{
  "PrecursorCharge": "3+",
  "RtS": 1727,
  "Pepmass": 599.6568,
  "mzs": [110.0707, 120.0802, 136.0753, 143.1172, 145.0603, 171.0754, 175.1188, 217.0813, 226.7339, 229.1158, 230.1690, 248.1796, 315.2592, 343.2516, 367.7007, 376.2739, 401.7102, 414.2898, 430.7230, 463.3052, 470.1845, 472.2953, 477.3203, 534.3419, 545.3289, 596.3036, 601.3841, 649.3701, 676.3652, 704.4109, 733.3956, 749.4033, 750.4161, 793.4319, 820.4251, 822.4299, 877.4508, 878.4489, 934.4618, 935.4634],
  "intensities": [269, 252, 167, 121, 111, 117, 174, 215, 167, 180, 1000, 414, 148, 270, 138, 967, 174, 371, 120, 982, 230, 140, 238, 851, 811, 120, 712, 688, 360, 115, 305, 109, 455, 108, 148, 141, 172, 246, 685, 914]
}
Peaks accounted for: [(376.2739, "y(1)"), (463.3052, "y(2)"), (534.3419, "y(3)"), (649.3701, "y(4)"), (750.4161, "y(5)"), (343.2516, "b(1)"), (414.2898, "b(2)"), (545.3289, "b(3)"), (676.3652, "b(4)"), (733.3956, "b(5)"), (820.4251, "b(6)"), (877.4508, "b(7)"), (934.4618, "b(8)"), (315.2592, "a(1)"), (145.0603, "int. GS"), (217.0813, "int. TD"), (230.1690, "tag ion")]
Peptide matches:
1. (+229.16)-IAMMGSGGLTDASK(+229.16) (confident)
Modifications: a TMT 6/10/11-plex tag on the N-terminus and a TMT 6/10/11-plex tag on K14
Molecular formula: C70[13C]8H135N17[15N]2O24S2
Calculated monoisotopic mass: 1795.9578 Da
Share of listed intensity explained: 61%
Measured neutral mass: 1795.949 Da
Peptide ends: one end was not made by the enzyme

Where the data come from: Source species: Arabidopsis thaliana. Experimental condition: material: whole seedlings. The proteins underwent trypsin digestion. Data were collected with HCD fragmentation on Q Exactive.